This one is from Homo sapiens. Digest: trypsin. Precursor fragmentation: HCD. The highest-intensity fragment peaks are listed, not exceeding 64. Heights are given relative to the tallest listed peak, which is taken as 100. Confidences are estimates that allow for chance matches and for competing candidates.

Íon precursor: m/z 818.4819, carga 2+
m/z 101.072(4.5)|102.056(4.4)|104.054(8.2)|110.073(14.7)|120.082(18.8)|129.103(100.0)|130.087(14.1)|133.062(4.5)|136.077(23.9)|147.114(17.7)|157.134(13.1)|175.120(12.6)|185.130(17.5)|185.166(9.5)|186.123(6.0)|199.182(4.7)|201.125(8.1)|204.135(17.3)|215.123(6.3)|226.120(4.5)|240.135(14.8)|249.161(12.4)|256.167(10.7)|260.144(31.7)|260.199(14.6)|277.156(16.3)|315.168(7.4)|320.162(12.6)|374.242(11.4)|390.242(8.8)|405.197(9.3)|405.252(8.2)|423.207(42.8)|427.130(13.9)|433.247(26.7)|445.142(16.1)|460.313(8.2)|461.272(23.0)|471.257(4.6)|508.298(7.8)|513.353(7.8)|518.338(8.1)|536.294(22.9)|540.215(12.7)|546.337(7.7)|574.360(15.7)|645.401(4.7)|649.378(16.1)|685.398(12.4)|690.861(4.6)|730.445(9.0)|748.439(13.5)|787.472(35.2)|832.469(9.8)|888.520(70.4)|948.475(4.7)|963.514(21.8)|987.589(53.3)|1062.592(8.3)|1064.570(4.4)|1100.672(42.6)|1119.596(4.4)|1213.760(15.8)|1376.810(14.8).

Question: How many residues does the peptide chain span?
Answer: 16 amino acid residues.

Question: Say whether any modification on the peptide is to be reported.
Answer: None to report.

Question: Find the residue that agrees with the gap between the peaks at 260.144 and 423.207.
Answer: Observed difference: 163.063. Matching residue: tyrosine (Y). Residue mass: 163.063.

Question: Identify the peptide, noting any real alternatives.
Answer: MKYILVTGGVISGIGK (confident, 99%)

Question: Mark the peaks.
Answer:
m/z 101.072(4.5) [unassigned]|102.056(4.4) [unassigned]|104.054(8.2) [imm. M]|110.073(14.7) [unassigned]|120.082(18.8) [unassigned]|129.103(100.0) [y1-H2O]|130.087(14.1) [y1-NH3]|133.062(4.5) [unassigned]|136.077(23.9) [imm. Y]|147.114(17.7) [y1]|157.134(13.1) [unassigned]|175.120(12.6) [unassigned]|185.130(17.5) [unassigned]|185.166(9.5) [unassigned]|186.123(6.0) [y2-H2O]|199.182(4.7) [unassigned]|201.125(8.1) [int(VT)]|204.135(17.3) [y2]|215.123(6.3) [unassigned]|226.120(4.5) [unassigned]|240.135(14.8) [unassigned]|249.161(12.4) [int(YI-CO)]|256.167(10.7) [unassigned]|260.144(31.7) [b2]|260.199(14.6) [unassigned]|277.156(16.3) [int(YI)]|315.168(7.4) [int(VTGG)]|320.162(12.6) [unassigned]|374.242(11.4) [y4]|390.242(8.8) [int(YIL)]|405.197(9.3) [b3-H2O]|405.252(8.2) [int(KYI)]|423.207(42.8) [b3]|427.130(13.9) [unassigned]|433.247(26.7) [unassigned]|445.142(16.1) [unassigned]|460.313(8.2) [unassigned]|461.272(23.0) [y5]|471.257(4.6) [unassigned]|508.298(7.8) [a4]|513.353(7.8) [unassigned]|518.338(8.1) [int(KYIL)]|536.294(22.9) [b4]|540.215(12.7) [unassigned]|546.337(7.7) [unassigned]|574.360(15.7) [y6]|645.401(4.7) [unassigned]|649.378(16.1) [b5]|685.398(12.4) [unassigned]|690.861(4.6) [unassigned]|730.445(9.0) [y8]|748.439(13.5) [b6]|787.472(35.2) [y9]|832.469(9.8) [b7-NH3]|888.520(70.4) [y10]|948.475(4.7) [unassigned]|963.514(21.8) [unassigned]|987.589(53.3) [y11]|1062.592(8.3) [unassigned]|1064.570(4.4) [unassigned]|1100.672(42.6) [y12]|1119.596(4.4) [unassigned]|1213.760(15.8) [y13]|1376.810(14.8) [y14].